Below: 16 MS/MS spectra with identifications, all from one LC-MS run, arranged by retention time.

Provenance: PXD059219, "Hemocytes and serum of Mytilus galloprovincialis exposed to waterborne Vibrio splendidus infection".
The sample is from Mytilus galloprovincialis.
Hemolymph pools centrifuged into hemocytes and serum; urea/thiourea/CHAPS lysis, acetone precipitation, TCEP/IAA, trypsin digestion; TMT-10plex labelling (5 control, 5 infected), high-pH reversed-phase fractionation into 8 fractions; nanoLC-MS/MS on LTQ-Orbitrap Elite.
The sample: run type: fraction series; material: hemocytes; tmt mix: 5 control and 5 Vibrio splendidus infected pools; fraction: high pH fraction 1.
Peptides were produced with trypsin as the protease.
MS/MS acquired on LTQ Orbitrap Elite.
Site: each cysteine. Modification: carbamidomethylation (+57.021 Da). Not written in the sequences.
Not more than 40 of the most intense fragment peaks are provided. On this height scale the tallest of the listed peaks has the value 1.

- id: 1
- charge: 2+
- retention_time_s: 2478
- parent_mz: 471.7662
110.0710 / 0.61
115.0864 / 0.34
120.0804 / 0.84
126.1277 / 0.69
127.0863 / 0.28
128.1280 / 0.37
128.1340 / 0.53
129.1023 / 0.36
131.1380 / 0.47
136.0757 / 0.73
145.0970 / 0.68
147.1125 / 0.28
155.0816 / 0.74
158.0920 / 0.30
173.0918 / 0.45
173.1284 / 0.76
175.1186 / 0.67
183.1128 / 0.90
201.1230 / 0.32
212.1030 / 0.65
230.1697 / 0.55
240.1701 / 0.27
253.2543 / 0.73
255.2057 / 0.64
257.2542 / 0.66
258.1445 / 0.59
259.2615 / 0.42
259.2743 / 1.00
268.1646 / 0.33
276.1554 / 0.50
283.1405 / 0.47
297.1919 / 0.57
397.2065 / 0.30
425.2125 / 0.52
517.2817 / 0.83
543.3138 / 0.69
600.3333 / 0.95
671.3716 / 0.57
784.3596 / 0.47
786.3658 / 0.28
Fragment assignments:
  600.3333 y6
  183.1128 b2-H2O
  173.1284 a2
  543.3138 y5
  212.1030 int(GPG)
  258.1445 y2-H2O
  671.3716 y7
  276.1554 y2
  283.1405 int(AGPG)
  129.1023 y1-H2O
  268.1646 int(PGI)
  201.1230 b2
  397.2065 int(PGIE)
  147.1125 y1
Peptide: VTAAGPGIEK (0.99)
PTMs: none | Chemical formula: C41H71N11O14 | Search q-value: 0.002 | Measured neutral mass: 941.518 Da

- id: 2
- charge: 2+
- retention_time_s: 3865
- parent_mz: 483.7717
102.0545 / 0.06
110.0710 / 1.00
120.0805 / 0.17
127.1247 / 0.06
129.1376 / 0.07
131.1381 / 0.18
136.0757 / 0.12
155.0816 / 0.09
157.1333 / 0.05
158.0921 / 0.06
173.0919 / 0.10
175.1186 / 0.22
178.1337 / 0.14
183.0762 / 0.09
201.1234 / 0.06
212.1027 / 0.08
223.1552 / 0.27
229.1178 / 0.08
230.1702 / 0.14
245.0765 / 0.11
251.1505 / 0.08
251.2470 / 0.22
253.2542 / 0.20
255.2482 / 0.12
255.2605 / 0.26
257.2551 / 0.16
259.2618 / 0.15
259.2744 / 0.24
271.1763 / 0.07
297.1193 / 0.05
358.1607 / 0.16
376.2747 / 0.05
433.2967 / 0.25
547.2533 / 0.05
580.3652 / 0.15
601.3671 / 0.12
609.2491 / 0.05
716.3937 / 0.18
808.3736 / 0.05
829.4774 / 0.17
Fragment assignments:
  110.0710 immonium H
  223.1552 a2
  175.1186 y1
  716.3937 y6
  829.4774 y7
  358.1607 int(LDE)
  601.3671 y5
  251.1505 b2
  271.1763 y2-NH3
  102.0545 immonium E
  158.0921 y1-NH3
Peptide: HLDEIALR (0.99)
PTMs: none | Chemical formula: C42H71N13O13 | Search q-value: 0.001 | Measured neutral mass: 965.529 Da

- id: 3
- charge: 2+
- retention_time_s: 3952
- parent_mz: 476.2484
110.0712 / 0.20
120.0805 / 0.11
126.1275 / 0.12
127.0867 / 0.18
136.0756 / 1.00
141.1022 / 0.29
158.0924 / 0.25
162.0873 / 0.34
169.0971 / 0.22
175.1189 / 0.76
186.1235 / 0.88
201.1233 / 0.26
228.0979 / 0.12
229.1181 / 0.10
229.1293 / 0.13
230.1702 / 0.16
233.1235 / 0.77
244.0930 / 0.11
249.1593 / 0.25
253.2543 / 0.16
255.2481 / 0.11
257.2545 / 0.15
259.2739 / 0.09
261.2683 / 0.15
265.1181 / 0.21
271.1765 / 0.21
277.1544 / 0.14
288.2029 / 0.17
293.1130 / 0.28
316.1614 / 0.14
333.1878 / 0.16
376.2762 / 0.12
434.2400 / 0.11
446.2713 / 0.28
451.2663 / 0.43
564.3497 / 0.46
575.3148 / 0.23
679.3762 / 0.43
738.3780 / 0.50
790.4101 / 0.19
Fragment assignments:
  136.0756 immonium Y
  186.1235 a2
  175.1189 y1
  738.3780 y6
  446.2713 y4
  158.0924 y1-NH3
  575.3148 y5
  333.1878 y3
  316.1614 y3-NH3
  229.1293 y2-NH3
Peptide: NVYELSAR (0.99)
PTMs: none | Chemical formula: C41H66N12O14 | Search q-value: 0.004 | Measured neutral mass: 950.482 Da

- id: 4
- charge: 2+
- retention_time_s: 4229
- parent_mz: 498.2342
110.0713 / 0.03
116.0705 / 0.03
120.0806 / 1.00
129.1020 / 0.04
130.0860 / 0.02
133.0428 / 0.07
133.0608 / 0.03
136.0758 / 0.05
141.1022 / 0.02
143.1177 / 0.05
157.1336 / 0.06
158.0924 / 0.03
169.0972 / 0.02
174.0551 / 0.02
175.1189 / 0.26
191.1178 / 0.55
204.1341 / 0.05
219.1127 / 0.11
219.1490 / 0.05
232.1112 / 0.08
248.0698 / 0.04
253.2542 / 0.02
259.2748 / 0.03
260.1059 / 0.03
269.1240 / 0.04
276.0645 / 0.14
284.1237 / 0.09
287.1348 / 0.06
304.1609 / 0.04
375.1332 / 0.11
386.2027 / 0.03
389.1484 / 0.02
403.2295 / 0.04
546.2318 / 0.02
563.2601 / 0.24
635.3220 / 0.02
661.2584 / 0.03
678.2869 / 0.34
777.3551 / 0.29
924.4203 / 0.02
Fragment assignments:
  120.0806 immonium F
  191.1178 a2
  678.2869 y5
  777.3551 y6
  175.1189 y1
  563.2601 y4
  276.0645 int(DC)
  375.1332 int(VDC)
  219.1127 b2
  232.1112 int(CV-CO)
  133.0428 immonium C(cam)
  287.1348 y2-NH3
  403.2295 y3
  248.0698 int(DC-CO)
  304.1609 y2
  158.0924 y1-NH3
  661.2584 y5-NH3
  260.1059 int(CV)
  386.2027 y3-NH3
  924.4203 y7
  546.2318 y4-NH3
  389.1484 int(CVE)
Peptide: AFVDCVER (0.99)
PTMs: only the fixed ones | Chemical formula: C42H66N12O14S | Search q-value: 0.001 | Measured neutral mass: 994.454 Da

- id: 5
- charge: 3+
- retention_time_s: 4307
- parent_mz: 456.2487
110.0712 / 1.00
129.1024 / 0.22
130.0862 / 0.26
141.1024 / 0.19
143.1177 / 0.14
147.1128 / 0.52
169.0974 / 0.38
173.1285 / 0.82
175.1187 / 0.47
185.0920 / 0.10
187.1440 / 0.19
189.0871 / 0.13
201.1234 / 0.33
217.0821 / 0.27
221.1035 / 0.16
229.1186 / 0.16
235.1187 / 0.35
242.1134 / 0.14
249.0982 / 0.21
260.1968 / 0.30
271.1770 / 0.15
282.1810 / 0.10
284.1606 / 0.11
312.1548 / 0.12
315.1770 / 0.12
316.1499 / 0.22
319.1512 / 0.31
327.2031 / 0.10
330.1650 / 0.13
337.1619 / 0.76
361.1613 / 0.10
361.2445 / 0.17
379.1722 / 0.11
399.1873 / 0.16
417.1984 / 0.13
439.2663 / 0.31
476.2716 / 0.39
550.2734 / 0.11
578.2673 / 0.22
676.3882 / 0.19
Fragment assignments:
  110.0712 immonium H
  337.1619 b3
  147.1128 y1
  476.2716 y4
  319.1512 b3-H2O
  260.1968 y2
  130.0862 y1-NH3
  129.1024 y1-H2O
  316.1499 int(SID)
  578.2673 b6
  676.3882 y6
  361.2445 y3
  242.1134 int(PSG)
  330.1650 int(IDT)
  417.1984 int(SIDT)
  312.1548 int(IDT-H2O)
  379.1722 int(HPSG)
  550.2734 a6
Peptide: AQHPSGLSIDTIK (0.99)
PTMs: none | Chemical formula: C59H99N17O20 | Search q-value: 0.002 | Measured neutral mass: 1365.724 Da

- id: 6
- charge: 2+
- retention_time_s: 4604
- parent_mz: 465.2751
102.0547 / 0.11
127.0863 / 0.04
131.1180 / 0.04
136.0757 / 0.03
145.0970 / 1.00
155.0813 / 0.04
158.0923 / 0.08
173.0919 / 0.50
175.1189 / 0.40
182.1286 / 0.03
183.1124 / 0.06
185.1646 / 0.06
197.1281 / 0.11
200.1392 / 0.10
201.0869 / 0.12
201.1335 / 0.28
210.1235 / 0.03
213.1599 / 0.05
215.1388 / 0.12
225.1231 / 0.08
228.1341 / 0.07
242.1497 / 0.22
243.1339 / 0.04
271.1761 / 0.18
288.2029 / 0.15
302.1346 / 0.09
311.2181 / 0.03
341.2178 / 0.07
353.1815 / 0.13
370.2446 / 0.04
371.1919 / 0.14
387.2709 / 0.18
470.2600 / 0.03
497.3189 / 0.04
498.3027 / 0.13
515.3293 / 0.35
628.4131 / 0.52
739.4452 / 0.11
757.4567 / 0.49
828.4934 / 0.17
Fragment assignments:
  145.0970 a2
  628.4131 y5
  173.0919 b2
  757.4567 y6
  175.1189 y1
  515.3293 y4
  242.1497 int(LQ)
  271.1761 y2-NH3
  387.2709 y3
  828.4934 y7
  288.2029 y2
  371.1919 int(ELQ)
  498.3027 y4-NH3
  353.1815 int(ELQ-H2O)
  215.1388 int(EL-CO)
  201.0869 int(AE)
  102.0547 immonium E
  739.4452 y6-H2O
  200.1392 int(QV-CO)
  302.1346 b3
  225.1231 int(EL-H2O)
  158.0923 y1-NH3
  228.1341 int(QV)
  341.2178 int(LQV)
  185.1646 int(VL-CO)
  213.1599 int(VL)
  370.2446 y3-NH3
  497.3189 y4-H2O
  243.1339 int(EL)
  155.0813 b2-H2O
  470.2600 int(ELQV)
Peptide: TAELQVLR (0.99)
PTMs: none | Chemical formula: C40H72N12O13 | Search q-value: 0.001 | Measured neutral mass: 928.536 Da

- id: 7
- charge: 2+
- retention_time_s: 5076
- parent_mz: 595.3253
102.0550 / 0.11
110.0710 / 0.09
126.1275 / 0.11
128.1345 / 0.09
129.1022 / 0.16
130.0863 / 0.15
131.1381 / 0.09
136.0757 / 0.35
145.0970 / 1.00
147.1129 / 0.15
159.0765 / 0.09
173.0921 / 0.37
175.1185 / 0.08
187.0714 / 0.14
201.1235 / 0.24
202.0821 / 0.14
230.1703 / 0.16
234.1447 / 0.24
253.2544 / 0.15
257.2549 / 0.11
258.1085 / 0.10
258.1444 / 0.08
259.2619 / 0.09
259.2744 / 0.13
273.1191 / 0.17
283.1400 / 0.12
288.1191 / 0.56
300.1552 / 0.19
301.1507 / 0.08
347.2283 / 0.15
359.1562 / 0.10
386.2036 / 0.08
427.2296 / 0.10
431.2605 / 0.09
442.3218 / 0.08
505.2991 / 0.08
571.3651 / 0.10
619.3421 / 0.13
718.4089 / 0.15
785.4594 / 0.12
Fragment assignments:
  145.0970 a2
  288.1191 b3
  173.0921 b2
  201.1235 int(LS)
  234.1447 y2
  300.1552 int(DAI)
  273.1191 int(NSA)
  129.1022 y1-H2O
  347.2283 y3
  147.1129 y1
  130.0863 y1-NH3
  718.4089 y7
  202.0821 int(NS)
  187.0714 int(AD)
  619.3421 y6
  283.1400 int(VNS-H2O)
  258.1085 int(ADA)
  359.1562 b4
  159.0765 int(SA)
  386.2036 int(NSAL)
  301.1507 int(VNS)
  505.2991 y5
Peptide: TADAIVNSALSK (0.99)
PTMs: none | Chemical formula: C50H88N14O19 | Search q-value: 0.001 | Measured neutral mass: 1188.636 Da

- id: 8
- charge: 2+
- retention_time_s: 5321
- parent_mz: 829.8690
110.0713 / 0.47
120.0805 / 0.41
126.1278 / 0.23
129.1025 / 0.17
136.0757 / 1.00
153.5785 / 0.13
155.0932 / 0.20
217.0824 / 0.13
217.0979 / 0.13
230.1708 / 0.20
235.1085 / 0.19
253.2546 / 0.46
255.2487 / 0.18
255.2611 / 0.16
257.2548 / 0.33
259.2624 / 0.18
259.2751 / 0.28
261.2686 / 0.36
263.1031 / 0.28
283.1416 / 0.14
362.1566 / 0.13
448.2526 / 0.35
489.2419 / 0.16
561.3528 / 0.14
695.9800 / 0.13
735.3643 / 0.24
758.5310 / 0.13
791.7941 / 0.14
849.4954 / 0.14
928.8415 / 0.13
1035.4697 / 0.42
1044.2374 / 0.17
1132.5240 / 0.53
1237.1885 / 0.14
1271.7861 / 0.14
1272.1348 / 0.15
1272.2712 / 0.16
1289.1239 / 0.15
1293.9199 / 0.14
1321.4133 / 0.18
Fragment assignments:
  136.0757 immonium Y
  1132.5240 y11
  1035.4697 y10
  120.0805 immonium F
  448.2526 y4
  263.1031 b2
  735.3643 y7
  235.1085 a2
  283.1416 int(PGQ)
Peptide: FDYTPGQDTADSVSR (0.90)
PTMs: none | Chemical formula: C70H103N19O28 | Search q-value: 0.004 | Measured neutral mass: 1657.723 Da

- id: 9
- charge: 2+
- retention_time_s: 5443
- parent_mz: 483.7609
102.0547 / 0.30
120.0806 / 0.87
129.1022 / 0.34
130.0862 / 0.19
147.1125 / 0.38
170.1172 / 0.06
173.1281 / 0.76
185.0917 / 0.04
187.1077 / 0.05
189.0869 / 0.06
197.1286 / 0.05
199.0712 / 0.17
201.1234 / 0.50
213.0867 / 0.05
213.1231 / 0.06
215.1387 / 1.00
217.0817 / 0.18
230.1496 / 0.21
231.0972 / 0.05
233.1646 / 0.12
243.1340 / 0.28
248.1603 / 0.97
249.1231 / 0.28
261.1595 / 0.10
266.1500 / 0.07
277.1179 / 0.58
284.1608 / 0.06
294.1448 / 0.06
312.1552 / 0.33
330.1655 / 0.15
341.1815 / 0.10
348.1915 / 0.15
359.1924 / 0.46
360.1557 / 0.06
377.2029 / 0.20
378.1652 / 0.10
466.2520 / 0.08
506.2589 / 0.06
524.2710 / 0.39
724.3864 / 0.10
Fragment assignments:
  215.1387 a2
  248.1603 y2
  120.0806 immonium F
  173.1281 int(SI-CO)
  277.1179 int(FE)
  201.1234 int(SI)
  359.1924 y3-H2O
  524.2710 y4
  147.1125 y1
  129.1022 y1-H2O
  312.1552 b3-H2O
  102.0547 immonium E
  243.1340 b2
  249.1231 int(FE-CO)
  230.1496 y2-H2O
  377.2029 y3
  130.0862 y1-NH3
  217.0817 int(ES)
  199.0712 int(ES-H2O)
  330.1655 b3
  348.1915 int(SIF)
  233.1646 int(IF-CO)
  724.3864 y6
  261.1595 int(IF)
  378.1652 int(FET)
  189.0869 int(ES-CO)
  360.1557 int(FET-H2O)
  506.2589 y4-H2O
  213.0867 int(ET-H2O)
  231.0972 int(ET)
Peptide: LESIFETK (0.99)
PTMs: none | Chemical formula: C44H71N9O15 | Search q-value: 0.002 | Measured neutral mass: 965.507 Da

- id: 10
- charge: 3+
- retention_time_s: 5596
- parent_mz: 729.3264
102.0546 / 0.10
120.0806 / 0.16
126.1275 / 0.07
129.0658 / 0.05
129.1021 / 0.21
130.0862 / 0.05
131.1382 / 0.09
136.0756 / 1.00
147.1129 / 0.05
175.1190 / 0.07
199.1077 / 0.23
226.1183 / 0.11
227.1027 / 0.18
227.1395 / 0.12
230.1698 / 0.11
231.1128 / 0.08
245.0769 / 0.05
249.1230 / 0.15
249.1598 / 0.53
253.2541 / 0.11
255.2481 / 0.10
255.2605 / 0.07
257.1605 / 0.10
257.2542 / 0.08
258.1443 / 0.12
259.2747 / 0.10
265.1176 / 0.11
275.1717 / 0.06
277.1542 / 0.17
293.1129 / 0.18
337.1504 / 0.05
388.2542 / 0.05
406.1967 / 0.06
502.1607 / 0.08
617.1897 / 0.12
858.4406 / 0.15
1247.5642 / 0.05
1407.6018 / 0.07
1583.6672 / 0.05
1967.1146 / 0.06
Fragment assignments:
  136.0756 immonium Y
  249.1598 a2
  199.1077 int(PE-CO)
  129.1021 y1-H2O
  227.1027 int(PE)
  293.1129 int(YE)
  277.1542 b2
  120.0806 immonium F
  258.1443 y2-NH3
  617.1897 int(PECDD)
  265.1176 int(YE-CO)
  257.1605 y2-H2O
  102.0546 immonium E
  502.1607 int(PECD)
  1407.6018 y11
  275.1717 y2
  406.1967 b3
  130.0862 y1-NH3
  245.0769 int(DE)
  147.1129 y1
  388.2542 y3
  1247.5642 y10
Peptide: IYEFPECDDEEENKLQK (0.90)
PTMs: only the fixed ones | Chemical formula: C94H140N22O36S | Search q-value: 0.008 | Measured neutral mass: 2184.957 Da

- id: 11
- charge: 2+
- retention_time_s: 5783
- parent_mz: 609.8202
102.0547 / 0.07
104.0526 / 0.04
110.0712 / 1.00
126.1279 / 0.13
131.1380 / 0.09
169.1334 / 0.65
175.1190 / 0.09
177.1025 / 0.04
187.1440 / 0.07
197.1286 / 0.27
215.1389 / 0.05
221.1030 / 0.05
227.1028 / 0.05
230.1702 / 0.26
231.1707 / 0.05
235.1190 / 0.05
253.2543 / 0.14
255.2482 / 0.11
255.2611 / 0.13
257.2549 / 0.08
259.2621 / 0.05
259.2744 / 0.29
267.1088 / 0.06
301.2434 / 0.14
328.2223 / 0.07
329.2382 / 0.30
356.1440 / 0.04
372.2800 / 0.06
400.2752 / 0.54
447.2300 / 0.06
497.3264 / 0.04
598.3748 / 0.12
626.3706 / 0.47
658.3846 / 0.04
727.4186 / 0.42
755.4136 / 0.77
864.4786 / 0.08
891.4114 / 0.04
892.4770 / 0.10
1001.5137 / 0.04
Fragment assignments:
  197.1286 b2-H2O
  175.1190 y1
  187.1440 a2
  328.2223 b3
  447.2300 y4
  215.1389 b2
  891.4114 y8
Peptide: LTITDLDGSQR (0.90)
PTMs: none | Chemical formula: C50H87N15O20 | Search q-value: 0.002 | Measured neutral mass: 1217.626 Da

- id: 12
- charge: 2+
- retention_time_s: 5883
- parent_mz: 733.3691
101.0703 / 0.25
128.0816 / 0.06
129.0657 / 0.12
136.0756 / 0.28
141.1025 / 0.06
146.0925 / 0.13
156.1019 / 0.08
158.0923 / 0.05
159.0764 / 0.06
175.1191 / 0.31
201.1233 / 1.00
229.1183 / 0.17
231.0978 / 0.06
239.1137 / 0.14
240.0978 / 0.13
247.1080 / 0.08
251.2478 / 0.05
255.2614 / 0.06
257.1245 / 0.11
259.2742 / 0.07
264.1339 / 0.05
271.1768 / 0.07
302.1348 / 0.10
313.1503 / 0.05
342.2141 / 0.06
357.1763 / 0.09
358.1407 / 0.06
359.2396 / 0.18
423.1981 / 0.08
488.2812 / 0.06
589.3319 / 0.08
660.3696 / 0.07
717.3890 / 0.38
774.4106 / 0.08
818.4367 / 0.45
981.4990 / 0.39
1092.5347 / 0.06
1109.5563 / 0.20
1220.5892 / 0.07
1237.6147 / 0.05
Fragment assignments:
  201.1233 a2
  818.4367 y8
  981.4990 y9
  717.3890 y7
  175.1191 y1
  136.0756 immonium Y
  101.0703 immonium Q
  1109.5563 y10
  359.2396 y3
  229.1183 b2
  129.0657 int(GA)
  257.1245 int(QQ)
  302.1348 int(ATE)
  357.1763 b3
  589.3319 y5
  1220.5892 y11-NH3
  660.3696 y6
  271.1768 y2-NH3
  1092.5347 y10-NH3
  342.2141 y3-NH3
  488.2812 y4
  231.0978 int(TE)
  159.0764 int(TG)
  1237.6147 y11
  158.0923 y1-NH3
Peptide: DIQQYTGATEAIR (0.99)
PTMs: none | Chemical formula: C62H100N18O23 | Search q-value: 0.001 | Measured neutral mass: 1464.724 Da

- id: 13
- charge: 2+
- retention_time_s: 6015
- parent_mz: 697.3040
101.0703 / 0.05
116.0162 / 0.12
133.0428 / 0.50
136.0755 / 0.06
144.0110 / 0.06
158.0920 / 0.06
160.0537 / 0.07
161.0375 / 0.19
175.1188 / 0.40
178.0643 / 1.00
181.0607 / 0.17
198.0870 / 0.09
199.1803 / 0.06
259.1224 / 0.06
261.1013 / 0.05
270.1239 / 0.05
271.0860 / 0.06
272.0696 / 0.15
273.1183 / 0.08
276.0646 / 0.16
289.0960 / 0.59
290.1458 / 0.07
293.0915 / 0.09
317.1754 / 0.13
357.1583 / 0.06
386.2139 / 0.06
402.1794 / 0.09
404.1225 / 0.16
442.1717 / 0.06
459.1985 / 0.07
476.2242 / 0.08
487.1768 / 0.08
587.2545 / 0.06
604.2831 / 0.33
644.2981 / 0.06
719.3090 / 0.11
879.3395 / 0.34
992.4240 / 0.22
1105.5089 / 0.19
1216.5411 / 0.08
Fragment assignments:
  289.0960 b2
  133.0428 a1
  175.1188 y1
  879.3395 y6
  604.2831 y4
  992.4240 y7
  1105.5089 y8
  404.1225 int(CDQ)
  276.0646 int(CD)
  272.0696 b2-NH3
  719.3090 y5
  402.1794 b3
  273.1183 y2-NH3
  1216.5411 y9-NH3
  476.2242 y3
  290.1458 y2
  459.1985 y3-NH3
  587.2545 y4-NH3
  271.0860 b2-H2O
  158.0920 y1-NH3
  101.0703 immonium Q
  261.1013 a2
Peptide: CQLICDQWDR (0.99)
PTMs: only the fixed ones | Chemical formula: C57H88N18O19S2 | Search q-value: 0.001 | Measured neutral mass: 1392.593 Da

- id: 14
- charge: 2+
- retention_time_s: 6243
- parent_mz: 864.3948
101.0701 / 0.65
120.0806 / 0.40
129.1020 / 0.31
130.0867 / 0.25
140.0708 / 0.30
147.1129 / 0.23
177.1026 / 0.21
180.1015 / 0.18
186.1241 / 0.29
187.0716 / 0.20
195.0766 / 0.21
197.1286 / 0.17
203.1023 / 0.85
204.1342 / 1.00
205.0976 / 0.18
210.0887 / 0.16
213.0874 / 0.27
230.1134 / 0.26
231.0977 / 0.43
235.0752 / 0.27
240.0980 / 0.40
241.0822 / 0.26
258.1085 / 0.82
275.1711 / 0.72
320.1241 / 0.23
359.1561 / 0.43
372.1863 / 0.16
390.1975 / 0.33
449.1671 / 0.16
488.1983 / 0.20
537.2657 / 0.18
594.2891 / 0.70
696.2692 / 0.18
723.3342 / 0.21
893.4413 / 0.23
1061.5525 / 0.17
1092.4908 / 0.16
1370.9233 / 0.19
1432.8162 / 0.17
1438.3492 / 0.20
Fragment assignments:
  204.1342 y2
  203.1023 a2
  258.1085 int(EQ)
  275.1711 y3
  594.2891 y6
  101.0701 immonium Q
  359.1561 b3
  231.0977 b2
  240.0980 int(EQ-H2O)
  120.0806 immonium F
  390.1975 y4
  129.1020 y1-H2O
  186.1241 y2-H2O
  235.0752 int(M(+15.99)S)
  213.0874 b2-H2O
  230.1134 int(EQ-CO)
  130.0867 y1-NH3
  893.4413 y9
  147.1129 y1
  320.1241 int(GFD)
  177.1026 int(GF-CO)
  723.3342 y7
  488.1983 b4
  187.0716 int(EG)
  537.2657 y5
  205.0976 int(GF)
  372.1863 y4-H2O
  449.1671 int(EGFD)
Peptide: TEQELM(+15.99)SGIEGFDAGK (0.99)
PTMs: oxidation on M6 | Chemical formula: C72H114N18O29S | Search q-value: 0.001 | Measured neutral mass: 1726.775 Da

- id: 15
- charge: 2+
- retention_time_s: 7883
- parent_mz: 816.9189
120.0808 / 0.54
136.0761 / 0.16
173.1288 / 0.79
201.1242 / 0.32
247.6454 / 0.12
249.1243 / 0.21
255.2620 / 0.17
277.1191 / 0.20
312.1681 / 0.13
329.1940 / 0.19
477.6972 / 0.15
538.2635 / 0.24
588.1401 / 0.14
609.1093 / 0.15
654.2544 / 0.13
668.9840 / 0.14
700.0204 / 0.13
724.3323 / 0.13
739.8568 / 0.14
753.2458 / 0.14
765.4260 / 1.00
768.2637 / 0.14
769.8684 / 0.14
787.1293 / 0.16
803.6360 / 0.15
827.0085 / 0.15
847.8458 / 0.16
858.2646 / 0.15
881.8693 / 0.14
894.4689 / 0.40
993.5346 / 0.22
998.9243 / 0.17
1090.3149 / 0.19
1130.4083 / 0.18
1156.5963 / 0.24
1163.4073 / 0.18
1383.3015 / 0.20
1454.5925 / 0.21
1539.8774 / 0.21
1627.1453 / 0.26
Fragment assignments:
  765.4260 y7
  173.1288 a2
  120.0808 immonium F
  894.4689 y8
  201.1242 b2
  538.2635 y5-NH3
  1156.5963 y10
  993.5346 y9
  249.1243 int(FE-CO)
  277.1191 int(FE)
  329.1940 y3
  136.0761 immonium Y
  312.1681 y3-NH3
Peptide: TVFEYVEPLPEGPR (0.90)
PTMs: none | Chemical formula: C76H113N17O23 | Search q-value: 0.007 | Measured neutral mass: 1631.823 Da

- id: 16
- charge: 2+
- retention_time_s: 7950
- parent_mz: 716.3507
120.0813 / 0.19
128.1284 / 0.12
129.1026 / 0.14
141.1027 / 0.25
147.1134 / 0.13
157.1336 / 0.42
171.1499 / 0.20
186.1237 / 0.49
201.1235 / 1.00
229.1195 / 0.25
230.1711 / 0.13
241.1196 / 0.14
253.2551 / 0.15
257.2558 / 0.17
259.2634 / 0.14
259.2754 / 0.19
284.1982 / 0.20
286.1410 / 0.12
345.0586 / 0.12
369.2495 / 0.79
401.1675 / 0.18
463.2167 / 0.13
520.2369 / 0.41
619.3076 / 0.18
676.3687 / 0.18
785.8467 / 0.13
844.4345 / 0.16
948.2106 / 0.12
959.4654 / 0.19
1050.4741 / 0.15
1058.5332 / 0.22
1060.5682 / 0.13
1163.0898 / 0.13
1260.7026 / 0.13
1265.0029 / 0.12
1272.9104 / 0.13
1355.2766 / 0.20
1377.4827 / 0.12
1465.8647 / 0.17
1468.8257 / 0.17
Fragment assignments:
  201.1235 a2
  520.2369 y6
  229.1195 b2
  401.1675 b4
  619.3076 y7
  129.1026 y1-H2O
  147.1134 y1
  463.2167 y5
  286.1410 b3
Peptide: DLGDIGEIVGGGDSK (0.99)
PTMs: none | Chemical formula: C59H98N16O25 | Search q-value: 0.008 | Measured neutral mass: 1430.687 Da